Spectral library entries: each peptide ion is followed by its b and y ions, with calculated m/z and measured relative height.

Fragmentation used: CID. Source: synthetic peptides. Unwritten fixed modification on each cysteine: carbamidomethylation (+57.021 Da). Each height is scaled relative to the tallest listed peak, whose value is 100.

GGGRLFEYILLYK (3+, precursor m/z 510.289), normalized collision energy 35
{147.113, 1.4} (y1)
{172.072, 0.1} (b3)
{212.134, 0.1} (y3²⁺)
{221.132, 0.6} (b5²⁺)
{268.676, 3.8} (y4²⁺)
{294.666, 15.8} (b6²⁺)
{310.176, 24.5} (y2)
{325.218, 13.8} (y5²⁺)
{328.173, 4.2} (b4)
{359.188, 44.2} (b7²⁺)
{406.749, 46.2} (y6²⁺)
{423.260, 46.9} (y3)
{440.719, 83.0} (b8²⁺)
{441.257, 83.0} (b5)
{471.271, 7.2} (y7²⁺)
{497.261, 59.8} (b9²⁺)
{536.344, 100.0} (y4)
{544.805, 6.1} (y8²⁺)
{553.803, 55.6} (b10²⁺)
{588.325, 13.2} (b6)
{601.347, 1.1} (y9²⁺)
{610.345, 25.9} (b11²⁺)
{649.428, 47.9} (y5)
{679.398, 0.8} (y10²⁺)
{691.877, 10.0} (b12²⁺)
{707.908, 21.8} (y11²⁺)
{717.368, 28.9} (b7)
{736.419, 0.4} (y12²⁺)
{812.492, 50.0} (y6)
{880.431, 20.1} (b8)
{941.534, 11.0} (y7)
{993.515, 5.8} (b9)
{1106.599, 1.3} (b10)
{1201.687, 0.1} (y9)
{1219.683, 0.4} (b11)

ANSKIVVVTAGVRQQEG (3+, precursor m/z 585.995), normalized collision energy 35
{186.087, 0.7} (b2)
{201.111, 0.8} (b4²⁺)
{205.082, 4.5} (y2)
{273.119, 0.7} (b3)
{307.187, 0.8} (b6²⁺)
{309.154, 0.6} (y5²⁺)
{333.140, 3.6} (y3)
{387.199, 6.4} (y7²⁺)
{401.214, 2.9} (b4)
{406.255, 6.1} (b8²⁺)
{422.717, 5.6} (y8²⁺)
{456.779, 12.4} (b9²⁺)
{461.199, 5.9} (y4)
{473.241, 11.9} (y9²⁺)
{492.298, 21.2} (b10²⁺)
{514.298, 11.7} (b5)
{520.809, 36.5} (b11²⁺)
{570.343, 18.3} (b12²⁺)
{572.309, 14.7} (y11²⁺)
{613.367, 5.0} (b6)
{617.300, 15.5} (y5)
{621.844, 2.6} (y12²⁺)
{648.393, 39.3} (b13²⁺)
{678.386, 3.5} (y13²⁺)
{712.423, 39.6} (b14²⁺)
{712.435, 39.6} (b7)
{716.369, 13.1} (y6)
{742.433, 2.5} (y14²⁺)
{773.390, 36.9} (y7)
{776.452, 100.0} (b15²⁺)
{811.504, 9.6} (b8)
{840.973, 2.6} (b16²⁺)
{844.427, 7.1} (y8)
{912.551, 6.4} (b9)
{945.475, 3.5} (y9)
{983.588, 4.5} (b10)
{1040.610, 4.7} (b11)
{1044.543, 1.0} (y10)
{1139.678, 0.2} (b12)
{1143.612, 0.2} (y11)
{1242.680, 0.3} (y12)
{1295.779, 0.1} (b13)

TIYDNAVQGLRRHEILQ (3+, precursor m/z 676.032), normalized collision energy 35
{215.139, 1.6} (b2)
{260.160, 0.6} (y2)
{320.177, 0.1} (y5²⁺)
{373.245, 0.2} (y3)
{378.202, 0.4} (b3)
{398.227, 0.2} (y6²⁺)
{476.278, 0.5} (y7²⁺)
{493.229, 0.4} (b4)
{502.287, 0.6} (y4)
{561.331, 1.2} (y9²⁺)
{607.272, 0.7} (b5)
{625.360, 1.3} (y10²⁺)
{639.346, 0.7} (y5)
{694.376, 0.8} (b12²⁺)
{710.413, 1.6} (y12²⁺)
{767.434, 4.3} (y13²⁺)
{777.378, 0.7} (b7)
{795.447, 0.2} (y6)
{824.948, 8.3} (y14²⁺)
{827.426, 0.4} (b14²⁺)
{883.968, 1.7} (b15²⁺)
{905.436, 0.5} (b8)
{906.479, 100.0} (y15²⁺)
{940.510, 7.6} (b16²⁺)
{951.548, 0.2} (y7)
{963.021, 1.0} (y16²⁺)
{1064.632, 0.1} (y8)
{1075.542, 0.1} (b10)
{1121.654, 0.1} (y9)
{1249.712, 0.1} (y10)
{1533.861, 0.1} (y13)
{1653.846, 0.1} (b14)

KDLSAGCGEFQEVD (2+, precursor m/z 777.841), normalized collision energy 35
{233.113, 2.5} (y2)
{244.129, 1.3} (b2)
{357.213, 5.9} (b3)
{362.156, 3.1} (y3)
{395.182, 0.6} (b8²⁺)
{444.245, 6.5} (b4)
{490.214, 3.1} (y4)
{515.282, 13.8} (b5)
{533.237, 3.4} (b10²⁺)
{572.304, 7.9} (b6)
{597.266, 5.3} (b11²⁺)
{637.283, 12.4} (y5)
{661.788, 35.4} (b12²⁺)
{711.322, 100.0} (b13²⁺)
{732.334, 14.6} (b7)
{766.325, 4.2} (y6)
{789.356, 2.0} (b8)
{823.347, 7.2} (y7)
{918.399, 17.8} (b9)
{983.378, 4.0} (y8)
{1040.399, 13.3} (y9)
{1065.467, 17.9} (b10)
{1111.436, 8.7} (y10)
{1193.526, 17.4} (b11)
{1198.468, 7.2} (y11)
{1311.552, 1.4} (y12)
{1322.568, 13.8} (b12)
{1421.637, 0.2} (b13)
{1426.579, 0.6} (y13)

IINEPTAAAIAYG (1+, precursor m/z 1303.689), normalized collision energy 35
{423.224, 0.1} (y4)
{470.261, 0.4} (b4)
{494.261, 0.4} (y5)
{565.298, 0.5} (y6)
{567.314, 1.8} (b5)
{636.335, 2.5} (y7)
{668.361, 1.2} (b6)
{737.383, 0.1} (y8)
{739.398, 3.8} (b7)
{810.436, 9.0} (b8)
{834.436, 7.1} (y9)
{881.473, 26.5} (b9)
{963.478, 2.7} (y10)
{994.557, 54.4} (b10)
{1065.594, 55.1} (b11)
{1077.521, 2.4} (y11)
{1190.605, 0.3} (y12)
{1228.657, 100.0} (b12)

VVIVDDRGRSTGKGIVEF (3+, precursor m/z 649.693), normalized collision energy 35
{199.144, 4.5} (b2)
{295.129, 2.7} (y2)
{312.228, 3.5} (b3)
{375.213, 0.6} (y7²⁺)
{394.197, 1.2} (y3)
{399.229, 2.0} (b7²⁺)
{411.297, 2.1} (b4)
{425.737, 1.0} (y8²⁺)
{469.253, 0.9} (y9²⁺)
{505.791, 4.8} (b9²⁺)
{507.281, 5.3} (y4)
{526.324, 5.6} (b5)
{547.304, 2.9} (y10²⁺)
{549.307, 3.0} (b10²⁺)
{564.303, 6.9} (y5)
{575.814, 24.7} (y11²⁺)
{599.831, 1.7} (b11²⁺)
{628.341, 14.1} (b12²⁺)
{641.350, 12.2} (b6)
{653.865, 2.6} (y12²⁺)
{692.389, 10.8} (b13²⁺)
{692.398, 10.8} (y6)
{711.378, 36.3} (y13²⁺)
{720.900, 7.7} (b14²⁺)
{749.419, 1.6} (y7)
{768.892, 11.2} (y14²⁺)
{777.442, 39.8} (b15²⁺)
{797.452, 1.8} (b7)
{818.426, 29.4} (y15²⁺)
{826.976, 100.0} (b16²⁺)
{850.467, 1.7} (y8)
{854.473, 1.4} (b8)
{874.968, 74.2} (y16²⁺)
{891.497, 62.1} (b17²⁺)
{924.502, 9.4} (y17²⁺)
{937.499, 4.4} (y9)
{1010.574, 0.5} (b9)
{1093.600, 0.1} (y10)
{1097.606, 0.3} (b10)
{1150.621, 0.3} (y11)
{1255.675, 0.2} (b12)
{1306.723, 0.1} (y12)

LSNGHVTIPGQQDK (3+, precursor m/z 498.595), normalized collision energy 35
{147.113, 1.5} (y1)
{201.123, 2.3} (b2)
{255.127, 1.2} (b5²⁺)
{262.140, 0.9} (y2)
{288.143, 0.4} (y5²⁺)
{304.661, 0.6} (b6²⁺)
{315.166, 0.5} (b3)
{336.669, 100.0} (y6²⁺)
{355.185, 3.9} (b7²⁺)
{372.188, 1.1} (b4)
{390.198, 2.5} (y3)
{393.211, 6.4} (y7²⁺)
{411.727, 29.6} (b8²⁺)
{460.253, 7.5} (b9²⁺)
{493.269, 0.2} (y9²⁺)
{509.247, 3.9} (b5)
{518.257, 2.6} (y4)
{552.793, 2.3} (b11²⁺)
{561.799, 2.9} (y10²⁺)
{575.278, 7.6} (y5)
{590.309, 3.8} (y11²⁺)
{608.315, 5.3} (b6)
{647.331, 20.0} (y12²⁺)
{672.331, 52.0} (y6)
{674.336, 8.6} (b13²⁺)
{690.847, 16.6} (y13²⁺)
{709.363, 8.9} (b7)
{785.415, 1.2} (y7)
{822.447, 37.5} (b8)
{886.463, 0.8} (y8)
{919.500, 0.1} (b9)
{976.521, 0.1} (b10)
{985.531, 0.1} (y9)
{1122.590, 0.1} (y10)

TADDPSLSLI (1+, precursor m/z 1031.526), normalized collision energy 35
{403.146, 2.4} (b4)
{445.302, 1.5} (y4)
{500.199, 5.0} (b5)
{532.334, 0.8} (y5)
{587.231, 3.9} (b6)
{629.387, 49.0} (y6)
{700.315, 76.3} (b7)
{744.414, 4.3} (y7)
{787.347, 63.8} (b8)
{859.441, 2.0} (y8)
{900.431, 100.0} (b9)

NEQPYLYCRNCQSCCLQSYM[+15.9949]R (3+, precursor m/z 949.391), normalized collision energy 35
{286.628, 3.3} (y4²⁺)
{322.154, 3.3} (y2)
{350.658, 1.6} (y5²⁺)
{372.151, 100.0} (b3)
{407.200, 0.6} (y6²⁺)
{469.204, 5.1} (b4)
{485.218, 25.6} (y3)
{487.215, 3.3} (y7²⁺)
{567.230, 10.6} (y8²⁺)
{572.250, 68.6} (y4)
{610.746, 20.8} (y9²⁺)
{632.267, 13.6} (b5)
{674.776, 18.0} (y10²⁺)
{700.308, 73.8} (y5)
{745.352, 38.8} (b6)
{749.814, 18.3} (b11²⁺)
{754.791, 4.9} (y11²⁺)
{811.813, 18.0} (y12²⁺)
{813.392, 47.6} (y6)
{813.843, 47.6} (b12²⁺)
{857.359, 41.1} (b13²⁺)
{889.863, 21.8} (y13²⁺)
{908.415, 62.0} (b7)
{973.423, 24.0} (y7)
{1017.390, 12.1} (b15²⁺)
{1068.446, 11.6} (b8)
{1073.932, 12.5} (b16²⁺)
{1107.952, 27.0} (y16²⁺)
{1133.454, 40.4} (y8)
{1137.961, 30.5} (b17²⁺)
{1220.486, 24.2} (y9)
{1224.547, 10.6} (b9)
{1263.009, 2.3} (b19²⁺)
{1338.590, 17.0} (b10)
{1348.544, 8.4} (y10)
{1366.561, 2.6} (y20²⁺)
{1498.620, 5.8} (b11)
{1508.575, 4.6} (y11)
{1622.618, 1.1} (y12)
{1626.679, 1.7} (b12)

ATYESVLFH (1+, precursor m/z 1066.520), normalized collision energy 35
{303.145, 14.9} (y2)
{336.155, 3.1} (b3)
{416.229, 100.0} (y3)
{465.198, 43.2} (b4)
{515.298, 24.8} (y4)
{552.230, 11.2} (b5)
{602.330, 75.8} (y5)
{651.298, 44.3} (b6)
{731.372, 21.1} (y6)
{764.383, 80.0} (b7)
{894.436, 44.0} (y7)
{911.451, 82.1} (b8)
{995.483, 4.5} (y8)

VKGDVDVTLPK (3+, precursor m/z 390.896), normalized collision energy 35
{114.589, 0.3} (b2²⁺)
{143.100, 1.8} (b3²⁺)
{147.113, 5.1} (y1)
{179.128, 0.9} (y3²⁺)
{200.613, 1.6} (b4²⁺)
{228.171, 5.6} (b2)
{229.652, 17.1} (y4²⁺)
{244.166, 19.8} (y2)
{250.147, 4.5} (b5²⁺)
{279.186, 27.9} (y5²⁺)
{285.192, 3.7} (b3)
{307.661, 46.9} (b6²⁺)
{336.700, 12.9} (y6²⁺)
{357.195, 95.3} (b7²⁺)
{357.250, 95.3} (y3)
{386.234, 2.7} (y7²⁺)
{400.219, 7.1} (b4)
{407.719, 19.3} (b8²⁺)
{458.297, 100.0} (y4)
{464.261, 8.6} (b9²⁺)
{472.258, 12.5} (y9²⁺)
{499.287, 14.1} (b5)
{512.787, 3.4} (b10²⁺)
{536.306, 10.3} (y10²⁺)
{557.366, 28.5} (y5)
{614.314, 48.1} (b6)
{672.393, 4.4} (y6)
{713.383, 12.2} (b7)
{771.461, 0.4} (y7)
{814.430, 1.3} (b8)
{927.515, 0.1} (b9)

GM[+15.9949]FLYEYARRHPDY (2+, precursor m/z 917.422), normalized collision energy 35
{297.108, 0.1} (y2)
{352.133, 0.4} (b3)
{394.161, 2.5} (y3)
{457.733, 0.4} (y7²⁺)
{465.217, 0.3} (b4)
{531.220, 2.6} (y4)
{539.265, 6.4} (y8²⁺)
{574.266, 0.1} (b9²⁺)
{603.786, 0.7} (y9²⁺)
{628.280, 0.3} (b5)
{652.316, 0.6} (b10²⁺)
{685.318, 0.4} (y10²⁺)
{687.321, 3.4} (y5)
{720.846, 5.3} (b11²⁺)
{741.860, 1.0} (y11²⁺)
{757.323, 0.6} (b6)
{769.372, 1.2} (b12²⁺)
{815.394, 5.0} (y12²⁺)
{826.886, 100.0} (b13²⁺)
{843.422, 1.5} (y6)
{991.423, 0.3} (b8)
{1077.522, 2.8} (y8)
{1147.524, 1.4} (b9)
{1206.565, 0.1} (y9)
{1303.625, 3.4} (b10)
{1369.628, 0.1} (y10)

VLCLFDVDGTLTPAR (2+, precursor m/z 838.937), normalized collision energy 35
{246.156, 2.2} (y2)
{343.209, 91.6} (y3)
{358.208, 0.4} (y7²⁺)
{373.190, 19.3} (b3)
{444.257, 100.0} (y4)
{486.274, 11.8} (b4)
{557.341, 29.5} (y5)
{596.304, 0.6} (y11²⁺)
{633.343, 22.9} (b5)
{652.846, 0.3} (y12²⁺)
{658.388, 15.9} (y6)
{715.410, 52.5} (y7)
{732.861, 45.2} (y13²⁺)
{748.370, 23.2} (b6)
{789.403, 3.6} (y14²⁺)
{830.437, 98.5} (y8)
{847.438, 13.8} (b7)
{929.505, 31.3} (y9)
{962.465, 26.6} (b8)
{1019.487, 7.6} (b9)
{1044.532, 71.3} (y10)
{1120.534, 16.7} (b10)
{1191.600, 64.8} (y11)
{1233.618, 38.4} (b11)
{1304.684, 21.9} (y12)
{1334.666, 64.3} (b12)
{1431.719, 0.3} (b13)
{1464.715, 5.9} (y13)
{1502.756, 3.9} (b14)

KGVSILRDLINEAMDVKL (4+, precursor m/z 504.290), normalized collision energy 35
{143.100, 0.1} (b3²⁺)
{180.136, 0.1} (y3²⁺)
{186.124, 0.1} (b2)
{237.650, 0.6} (y4²⁺)
{243.158, 2.2} (b5²⁺)
{252.169, 0.2} (b7³⁺)
{260.197, 3.9} (y2)
{285.192, 0.1} (b3)
{290.512, 0.1} (b8³⁺)
{299.700, 0.4} (b6²⁺)
{303.170, 12.4} (y5²⁺)
{328.206, 0.5} (b9³⁺)
{338.689, 6.6} (y6²⁺)
{359.265, 8.3} (y3)
{365.901, 2.2} (b10³⁺)
{372.224, 0.3} (b4)
{377.750, 1.0} (b7²⁺)
{403.210, 1.0} (y7²⁺)
{403.915, 3.9} (b11³⁺)
{435.264, 1.1} (b8²⁺)
{474.292, 38.2} (y4)
{485.308, 0.9} (b5)
{491.806, 15.0} (b9²⁺)
{510.617, 0.1} (y13³⁺)
{516.773, 0.2} (y9²⁺)
{548.311, 1.1} (y14³⁺)
{573.315, 0.2} (y10²⁺)
{577.322, 0.2} (y15³⁺)
{585.654, 2.7} (b16³⁺)
{598.392, 0.4} (b6)
{605.333, 100.0} (y5)
{605.369, 100.0} (b11²⁺)
{610.345, 0.1} (y16³⁺)
{628.352, 11.0} (b17³⁺)
{669.891, 74.0} (b12²⁺)
{676.370, 13.8} (y6)
{705.409, 77.9} (b13²⁺)
{708.879, 0.1} (y12²⁺)
{754.493, 0.1} (b7)
{765.421, 0.2} (y13²⁺)
{770.929, 2.5} (b14²⁺)
{805.412, 2.5} (y7)
{828.443, 5.8} (b15²⁺)
{865.479, 0.1} (y15²⁺)
{869.520, 1.7} (b8)
{877.977, 23.4} (b16²⁺)
{915.014, 0.1} (y16²⁺)
{919.455, 0.6} (y8)
{943.524, 0.1} (y17²⁺)
{982.604, 0.1} (b9)
{1032.539, 0.1} (y9)
{1095.688, 0.1} (b10)